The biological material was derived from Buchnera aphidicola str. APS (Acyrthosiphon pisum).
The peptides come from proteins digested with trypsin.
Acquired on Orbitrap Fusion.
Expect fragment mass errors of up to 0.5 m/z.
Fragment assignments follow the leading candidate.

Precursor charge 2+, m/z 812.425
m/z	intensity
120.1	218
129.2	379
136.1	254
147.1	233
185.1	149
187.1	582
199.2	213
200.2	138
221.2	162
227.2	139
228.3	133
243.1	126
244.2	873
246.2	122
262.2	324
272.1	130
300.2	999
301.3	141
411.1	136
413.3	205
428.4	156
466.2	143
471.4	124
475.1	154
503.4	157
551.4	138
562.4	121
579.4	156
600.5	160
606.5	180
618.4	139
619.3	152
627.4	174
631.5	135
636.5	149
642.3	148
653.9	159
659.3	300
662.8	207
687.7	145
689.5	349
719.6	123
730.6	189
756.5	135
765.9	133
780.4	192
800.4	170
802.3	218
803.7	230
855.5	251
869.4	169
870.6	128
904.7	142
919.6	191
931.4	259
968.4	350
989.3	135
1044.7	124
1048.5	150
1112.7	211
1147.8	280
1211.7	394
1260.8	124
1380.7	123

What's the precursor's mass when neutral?
1622.835 Da, where the mass equals 2 times (m/z − 1.00728).

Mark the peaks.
{"147.1": "y1+", "244.2": "y2+", "471.4": "y4+", "600.5": "y5+", "1112.7": "y9+", "1211.7": "y10+", "606.5": "y10++", "719.6": "y12++", "187.1": "b2+", "300.2": "b3+", "413.3": "b4+", "627.4": "b6+", "1380.7": "b12+", "129.2": "y1-H2O+", "227.2": "y2-NH3+", "756.5": "b7-H2O+", "803.7": "prec-H2O++"}

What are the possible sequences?
- DALIVDM[+15.9949]IHENIPK (99%)

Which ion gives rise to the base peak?
mz=300.2; ion=b3+; description=the first 3 residues (DAL), charge 1+

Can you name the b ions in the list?
b2, b3, b4, b6 and b12.

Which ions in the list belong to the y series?
y1, y2, y4, y5, y9, y10 and y12.